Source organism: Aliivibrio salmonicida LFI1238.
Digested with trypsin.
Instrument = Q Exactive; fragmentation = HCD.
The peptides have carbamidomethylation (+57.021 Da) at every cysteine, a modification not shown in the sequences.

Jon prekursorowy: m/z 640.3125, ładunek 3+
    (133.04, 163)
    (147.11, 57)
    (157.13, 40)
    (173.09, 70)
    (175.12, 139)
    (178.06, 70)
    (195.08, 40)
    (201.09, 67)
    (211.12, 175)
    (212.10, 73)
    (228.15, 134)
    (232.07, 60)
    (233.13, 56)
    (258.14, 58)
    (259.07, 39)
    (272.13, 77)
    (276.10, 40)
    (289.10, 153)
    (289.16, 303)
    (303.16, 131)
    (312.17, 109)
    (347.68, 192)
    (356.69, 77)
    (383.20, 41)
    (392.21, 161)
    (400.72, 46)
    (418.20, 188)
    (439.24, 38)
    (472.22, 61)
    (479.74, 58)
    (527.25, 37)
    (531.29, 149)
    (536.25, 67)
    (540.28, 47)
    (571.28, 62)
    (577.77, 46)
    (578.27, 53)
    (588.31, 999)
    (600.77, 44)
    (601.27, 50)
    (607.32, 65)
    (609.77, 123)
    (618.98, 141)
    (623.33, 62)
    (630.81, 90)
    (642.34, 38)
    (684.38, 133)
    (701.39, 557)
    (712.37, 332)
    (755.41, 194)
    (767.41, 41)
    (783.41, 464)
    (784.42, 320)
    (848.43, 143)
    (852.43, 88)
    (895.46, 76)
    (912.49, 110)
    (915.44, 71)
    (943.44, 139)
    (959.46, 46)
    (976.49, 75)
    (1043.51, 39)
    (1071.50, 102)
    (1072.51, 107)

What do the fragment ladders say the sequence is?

Since the precursor at m/z 640.3125 has charge 3+, its neutral mass is 1917.916 Da.

y series from the C-terminal end, starting value H2O + H+ (19.018):
y1 175.12: +156.10 = R
y2 289.16: +114.04 = N
y3 418.20: +129.04 = E
y4 531.29: +113.09 = L/I
y5 588.31: +57.02 = G
y6 701.39: +113.08 = L/I
y7 848.43: +147.04 = M(+15.99)
y8 976.49: +128.06 = Q
Subtract the last y ion from the whole peptide (MH+): 942.43 = a gap of unknown composition

b ions, from the N-terminus, starting at a proton (1.007):
b2 228.15: +227.14 = perhaps A + R, or L/I + N, or Q + V (order unknown)
b4 439.24: +211.09 = perhaps N + P (order unknown)
b5 540.28: +101.04 = T
b7 712.37: +172.09 = perhaps A + T (order unknown)
b8 783.41: +71.04 = A
b9 943.44: +160.03 = C(+57.02)
b10 1071.50: +128.06 = Q

Reading, N- to C-terminus: {227.14}{211.09}T{172.09}ACQM[Oxidation]LGLENR (unresolved stretches are given as masses). L = Leu or Ile.

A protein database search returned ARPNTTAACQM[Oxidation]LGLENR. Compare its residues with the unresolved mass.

AR accounts for the 227.14 gap (calc. 227.138).
PN accounts for the 211.09 gap (calc. 211.096).
TA accounts for the 172.09 gap (calc. 172.085).
Whole peptide: calculated 1917.915 Da, measured 1917.916.

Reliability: 0.99
Peak assignments:
133.04,imm C(cam)
173.09,TA internal
175.12,y1
211.12,b2-NH3
212.10,PN internal
228.15,b2
232.07,AC internal
272.13,y2-NH3
276.10,QM[Oxidation] internal
289.10,CQ internal
289.16,y2
312.17,b6-H2O²⁺
347.68,b7-H2O²⁺
356.69,b7²⁺
383.20,b8-H2O²⁺
392.21,b8²⁺
418.20,y3
439.24,b4
472.22,b9²⁺
479.74,y8-H2O²⁺
527.25,b10-H2O²⁺
531.29,y4
536.25,b10²⁺
540.28,b5
571.28,y5-NH3
588.31,y5
600.77,b11-H2O²⁺
601.27,b11-H2O²⁺ isotope
609.77,b11²⁺
618.98,precursor-CH4SO³⁺
623.33,b6-H2O
684.38,a7
701.39,y6
712.37,b7
755.41,a8
783.41,b8
848.43,y7
912.49,y8-CH4SO
915.44,y16-H2O²⁺
943.44,b9
959.46,y8-NH3
976.49,y8
1043.51,a10
1071.50,b10
1072.51,y9-CH4SO